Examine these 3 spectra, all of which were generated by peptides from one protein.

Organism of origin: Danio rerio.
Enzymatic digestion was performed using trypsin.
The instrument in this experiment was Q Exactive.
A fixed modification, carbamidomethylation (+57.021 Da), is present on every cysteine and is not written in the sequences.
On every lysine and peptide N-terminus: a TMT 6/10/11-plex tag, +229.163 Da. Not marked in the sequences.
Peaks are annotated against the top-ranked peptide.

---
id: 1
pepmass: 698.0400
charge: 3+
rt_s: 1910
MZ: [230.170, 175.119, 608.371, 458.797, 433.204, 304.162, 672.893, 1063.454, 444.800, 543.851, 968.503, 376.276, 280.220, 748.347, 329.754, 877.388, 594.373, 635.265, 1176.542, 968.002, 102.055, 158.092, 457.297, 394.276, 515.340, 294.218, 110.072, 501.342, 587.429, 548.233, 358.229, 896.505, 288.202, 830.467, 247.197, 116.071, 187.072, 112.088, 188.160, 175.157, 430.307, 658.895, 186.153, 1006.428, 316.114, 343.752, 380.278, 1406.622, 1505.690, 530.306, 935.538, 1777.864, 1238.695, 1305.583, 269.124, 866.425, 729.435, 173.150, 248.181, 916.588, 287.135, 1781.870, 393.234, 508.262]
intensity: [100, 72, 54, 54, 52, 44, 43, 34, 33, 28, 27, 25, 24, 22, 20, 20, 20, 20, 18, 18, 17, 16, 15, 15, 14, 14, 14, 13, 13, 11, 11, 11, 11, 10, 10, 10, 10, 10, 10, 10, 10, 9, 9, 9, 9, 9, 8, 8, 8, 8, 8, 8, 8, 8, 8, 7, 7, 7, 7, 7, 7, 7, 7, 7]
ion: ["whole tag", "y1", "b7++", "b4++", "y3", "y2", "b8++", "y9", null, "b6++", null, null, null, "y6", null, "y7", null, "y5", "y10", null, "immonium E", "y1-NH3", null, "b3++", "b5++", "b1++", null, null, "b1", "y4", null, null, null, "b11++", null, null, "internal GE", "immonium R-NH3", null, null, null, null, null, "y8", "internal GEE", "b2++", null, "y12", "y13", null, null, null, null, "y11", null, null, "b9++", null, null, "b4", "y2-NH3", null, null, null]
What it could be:
- KVTELGEELSDEER (prob. 99%)

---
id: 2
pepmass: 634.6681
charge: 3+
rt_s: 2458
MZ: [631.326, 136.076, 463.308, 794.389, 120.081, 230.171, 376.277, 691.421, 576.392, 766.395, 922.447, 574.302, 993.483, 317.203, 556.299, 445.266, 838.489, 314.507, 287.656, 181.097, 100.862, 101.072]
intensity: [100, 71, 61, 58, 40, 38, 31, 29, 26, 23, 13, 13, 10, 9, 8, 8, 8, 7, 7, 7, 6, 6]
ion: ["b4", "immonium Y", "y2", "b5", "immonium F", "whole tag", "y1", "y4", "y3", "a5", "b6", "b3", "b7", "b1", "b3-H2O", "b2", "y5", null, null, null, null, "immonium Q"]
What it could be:
- SQEGYQAAFDISK (prob. 99%)

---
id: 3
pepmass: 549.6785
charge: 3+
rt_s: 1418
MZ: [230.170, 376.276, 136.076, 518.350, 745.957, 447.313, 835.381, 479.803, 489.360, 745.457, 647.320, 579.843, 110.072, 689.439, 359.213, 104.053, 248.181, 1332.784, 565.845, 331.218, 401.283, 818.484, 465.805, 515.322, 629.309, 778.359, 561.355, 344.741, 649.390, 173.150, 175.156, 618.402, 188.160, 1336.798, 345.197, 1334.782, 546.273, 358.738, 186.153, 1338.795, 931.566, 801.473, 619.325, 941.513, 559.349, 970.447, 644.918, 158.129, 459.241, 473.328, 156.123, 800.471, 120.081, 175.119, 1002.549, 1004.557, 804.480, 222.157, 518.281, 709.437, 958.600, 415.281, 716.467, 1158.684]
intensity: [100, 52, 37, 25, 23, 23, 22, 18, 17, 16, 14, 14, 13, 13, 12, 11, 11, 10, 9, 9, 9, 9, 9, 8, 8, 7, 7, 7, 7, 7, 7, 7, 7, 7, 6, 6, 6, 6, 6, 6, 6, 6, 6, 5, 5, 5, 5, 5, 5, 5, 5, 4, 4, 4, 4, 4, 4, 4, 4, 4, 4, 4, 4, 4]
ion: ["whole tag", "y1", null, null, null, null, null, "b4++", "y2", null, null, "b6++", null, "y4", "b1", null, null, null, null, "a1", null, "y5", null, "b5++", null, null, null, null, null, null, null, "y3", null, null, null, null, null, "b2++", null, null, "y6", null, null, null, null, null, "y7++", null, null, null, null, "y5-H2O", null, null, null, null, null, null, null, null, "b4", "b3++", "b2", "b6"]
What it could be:
- EKIEAELK (prob. 99%)

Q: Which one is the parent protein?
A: 14-3-3 protein zeta/delta (ywhaz, B8JLJ3).

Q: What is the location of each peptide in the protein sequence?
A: KVTELGEELSDEER (28-41), EKIEAELK (83-90), SQEGYQAAFDISK (144-156).

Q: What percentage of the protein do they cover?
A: 35 of 244 residues (14%).